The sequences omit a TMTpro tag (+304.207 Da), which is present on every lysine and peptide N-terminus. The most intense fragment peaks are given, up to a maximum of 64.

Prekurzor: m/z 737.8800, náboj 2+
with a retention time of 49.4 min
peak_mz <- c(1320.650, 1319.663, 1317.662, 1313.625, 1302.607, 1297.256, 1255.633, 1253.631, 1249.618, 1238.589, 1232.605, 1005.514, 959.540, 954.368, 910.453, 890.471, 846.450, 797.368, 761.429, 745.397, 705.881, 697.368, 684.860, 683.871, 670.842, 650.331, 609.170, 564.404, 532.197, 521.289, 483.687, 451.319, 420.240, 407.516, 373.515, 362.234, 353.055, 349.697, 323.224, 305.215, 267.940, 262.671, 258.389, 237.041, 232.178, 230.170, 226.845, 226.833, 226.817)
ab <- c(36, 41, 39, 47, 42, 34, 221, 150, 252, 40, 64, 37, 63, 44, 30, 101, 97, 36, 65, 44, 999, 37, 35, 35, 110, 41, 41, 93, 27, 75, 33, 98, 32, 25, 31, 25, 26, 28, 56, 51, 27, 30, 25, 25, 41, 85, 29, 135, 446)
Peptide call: TDEM[Oxidation]LIYNR
Assignment confidence: good, 90%
Modifications: oxidation on M4; Calculated monoisotopic mass: 1473.7458 Da; Precursor mass error: -0.3 ppm; Share of listed intensity explained: 38%; Cleavages seen: 4 of 8; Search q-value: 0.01; Taxon: Bdellovibrio bacteriovorus; Order taken from the database: T1-D2, I6-R9
Fragment matches:
b2 521.289
b3 650.331
b4 797.368
b5 910.453
y6-CH4SO 761.429
y7-CH4SO 890.471
b5-CH4SO 846.450
b6-CH4SO 959.540
b6-H2O 1005.514
parent-CH4SO 2+ 705.881
intact tag 305.215

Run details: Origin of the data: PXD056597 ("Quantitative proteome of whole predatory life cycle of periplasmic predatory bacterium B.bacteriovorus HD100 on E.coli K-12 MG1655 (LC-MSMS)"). Sample species: Bdellovibrio bacteriovorus HD100. enzyme=trypsin. Spectra from Orbitrap Fusion Lumos.